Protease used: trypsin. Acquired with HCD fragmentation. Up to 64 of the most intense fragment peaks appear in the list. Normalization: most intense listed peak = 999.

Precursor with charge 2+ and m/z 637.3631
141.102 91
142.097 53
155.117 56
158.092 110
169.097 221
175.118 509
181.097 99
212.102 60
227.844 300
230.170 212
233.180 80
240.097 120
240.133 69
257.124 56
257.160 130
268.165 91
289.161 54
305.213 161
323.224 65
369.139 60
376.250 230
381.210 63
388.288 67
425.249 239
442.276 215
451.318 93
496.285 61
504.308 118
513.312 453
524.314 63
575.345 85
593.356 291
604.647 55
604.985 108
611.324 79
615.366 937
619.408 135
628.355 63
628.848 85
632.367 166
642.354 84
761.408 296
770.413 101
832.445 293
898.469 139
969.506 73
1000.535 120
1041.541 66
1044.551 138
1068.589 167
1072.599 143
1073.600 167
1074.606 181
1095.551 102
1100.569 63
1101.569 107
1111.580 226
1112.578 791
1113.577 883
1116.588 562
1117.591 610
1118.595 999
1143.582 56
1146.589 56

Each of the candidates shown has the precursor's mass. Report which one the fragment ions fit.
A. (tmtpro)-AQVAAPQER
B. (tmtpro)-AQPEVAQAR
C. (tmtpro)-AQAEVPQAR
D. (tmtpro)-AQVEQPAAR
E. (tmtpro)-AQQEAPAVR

(tmtpro)-AQQEAPAVR, option E.

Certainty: 99%
Peaks accounted for:
* 175.118 = y1
* 442.276 = y4
* 513.312 = y5
* 257.160 = y5²⁺
* 642.354 = y6
* 770.413 = y7
* 898.469 = y8
* 376.250 = b1
* 504.308 = b2
* 632.367 = b3
* 761.408 = b4
* 832.445 = b5
* 1000.535 = b7
* 158.092 = y1-NH3
* 425.249 = y4-NH3
* 496.285 = y5-NH3
* 628.355 = parent-H2O²⁺
* 628.848 = parent-NH3²⁺
* 240.133 = APA internal
* 268.165 = PAV internal
* 305.213 = tag ion